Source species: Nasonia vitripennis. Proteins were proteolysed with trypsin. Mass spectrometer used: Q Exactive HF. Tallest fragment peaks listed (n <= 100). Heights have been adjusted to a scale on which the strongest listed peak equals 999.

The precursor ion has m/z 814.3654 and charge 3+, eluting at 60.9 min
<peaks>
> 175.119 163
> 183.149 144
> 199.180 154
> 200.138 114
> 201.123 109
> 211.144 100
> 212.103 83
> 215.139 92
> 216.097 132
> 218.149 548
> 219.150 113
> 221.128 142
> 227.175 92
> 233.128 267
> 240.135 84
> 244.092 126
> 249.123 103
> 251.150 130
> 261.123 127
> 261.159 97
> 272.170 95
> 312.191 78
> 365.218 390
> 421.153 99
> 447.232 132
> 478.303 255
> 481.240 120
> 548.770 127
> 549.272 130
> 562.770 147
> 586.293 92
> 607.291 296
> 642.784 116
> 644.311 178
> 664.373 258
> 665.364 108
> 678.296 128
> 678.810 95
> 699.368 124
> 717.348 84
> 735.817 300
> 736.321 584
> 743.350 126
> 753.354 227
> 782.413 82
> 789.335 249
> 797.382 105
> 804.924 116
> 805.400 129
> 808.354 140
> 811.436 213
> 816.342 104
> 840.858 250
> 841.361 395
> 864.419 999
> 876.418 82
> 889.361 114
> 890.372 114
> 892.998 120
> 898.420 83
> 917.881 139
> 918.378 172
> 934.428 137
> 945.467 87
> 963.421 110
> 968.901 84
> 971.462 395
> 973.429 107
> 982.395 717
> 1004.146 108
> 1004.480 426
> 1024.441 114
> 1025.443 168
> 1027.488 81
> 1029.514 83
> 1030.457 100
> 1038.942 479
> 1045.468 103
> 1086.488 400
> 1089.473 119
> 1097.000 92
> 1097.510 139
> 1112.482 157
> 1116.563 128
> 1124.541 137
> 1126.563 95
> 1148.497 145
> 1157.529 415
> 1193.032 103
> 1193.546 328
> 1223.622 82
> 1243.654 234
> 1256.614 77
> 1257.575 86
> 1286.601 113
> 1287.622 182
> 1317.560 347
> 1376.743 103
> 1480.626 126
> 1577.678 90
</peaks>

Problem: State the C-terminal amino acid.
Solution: It is lysine (K).

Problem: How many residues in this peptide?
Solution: Residues: 20.

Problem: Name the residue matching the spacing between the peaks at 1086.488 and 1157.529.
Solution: The difference is 71.041, which corresponds to alanine (A), residue mass 71.037.

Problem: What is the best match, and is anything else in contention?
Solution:
1) FTSRDEKPYC[+57.0215]ADC[+57.0215]FGELFAK [very high]

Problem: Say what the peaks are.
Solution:
- y2-H2O, 200.14
- y2-NH3, 201.12
- y2, 218.15
- a2, 221.13
- int. PY-CO, 233.13
- b2, 249.12
- int. PY, 261.12
- int. LF, 261.16
- y3, 365.22
- int. PYC[+57.0215], 421.15
- y4, 478.30
- b8(2+), 481.24
- b9(2+), 562.77
- b5, 607.29
- b10(2+), 642.78
- y6, 664.37
- b11(2+), 678.30
- b12(2+), 735.82
- b6, 736.32
- y13(2+), 789.34
- parent-H2O(3+), 808.35
- y7, 811.44
- b7, 864.42
- b14(2+), 889.36
- b15(2+), 917.88
- b15(2+) M+1, 918.38
- y8, 971.46
- b16(2+), 982.40
- b17(2+), 1038.94
- y9, 1086.49
- y18(2+), 1097.00
- y18(2+) M+1, 1097.51
- b18(2+), 1112.48
- b9, 1124.54
- y10, 1157.53
- y11, 1317.56
- y12, 1480.63
- y13, 1577.68